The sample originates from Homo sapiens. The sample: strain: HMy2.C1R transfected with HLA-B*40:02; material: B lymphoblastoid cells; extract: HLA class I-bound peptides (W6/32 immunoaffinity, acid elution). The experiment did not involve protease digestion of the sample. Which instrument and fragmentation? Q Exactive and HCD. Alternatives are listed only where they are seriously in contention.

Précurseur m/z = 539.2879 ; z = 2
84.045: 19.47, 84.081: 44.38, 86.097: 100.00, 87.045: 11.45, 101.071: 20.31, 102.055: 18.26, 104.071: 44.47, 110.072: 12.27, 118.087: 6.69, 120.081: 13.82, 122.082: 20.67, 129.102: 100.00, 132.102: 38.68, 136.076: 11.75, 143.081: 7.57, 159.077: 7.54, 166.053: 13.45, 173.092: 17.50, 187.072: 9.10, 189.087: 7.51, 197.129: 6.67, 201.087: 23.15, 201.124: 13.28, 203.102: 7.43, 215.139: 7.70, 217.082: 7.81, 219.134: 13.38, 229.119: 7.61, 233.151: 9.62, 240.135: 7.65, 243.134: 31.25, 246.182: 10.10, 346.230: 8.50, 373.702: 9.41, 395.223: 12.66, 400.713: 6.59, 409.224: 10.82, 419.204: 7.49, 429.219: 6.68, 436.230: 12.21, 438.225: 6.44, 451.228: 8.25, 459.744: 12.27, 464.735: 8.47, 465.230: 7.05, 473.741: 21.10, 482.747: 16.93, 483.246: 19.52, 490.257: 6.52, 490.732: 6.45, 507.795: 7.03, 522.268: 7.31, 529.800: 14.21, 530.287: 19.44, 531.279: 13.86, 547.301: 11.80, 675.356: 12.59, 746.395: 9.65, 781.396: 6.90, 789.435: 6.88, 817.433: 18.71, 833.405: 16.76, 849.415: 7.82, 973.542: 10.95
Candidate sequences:
1. RDFKQAAEL, 0.98
Chemical formula: C47H76N14O15; Calculated monoisotopic mass: 1076.5615 Da; Share of listed intensity explained: 43%; Source protein: 26S proteasome non-ATPase regulatory subunit 6 (PSMD6, Q15008); Location: 192-200; Organism: Homo sapiens; Precursor neutral mass: 1076.561 Da
Peak identities:
132.102,y1
531.279,y5
419.204,b3
547.301,b4
675.356,b5
746.395,b6
373.702,b6²⁺
817.433,b7
409.224,b7²⁺
473.741,b8²⁺
243.134,y2-H2O
464.735,b8-H2O²⁺
465.230,b8-NH3²⁺
789.435,a7
530.287,p-H2O²⁺
84.045,imm. E-H2O
84.081,imm. K-NH3
86.097,imm. L/I
101.071,imm. Q
102.055,imm. E
120.081,imm. F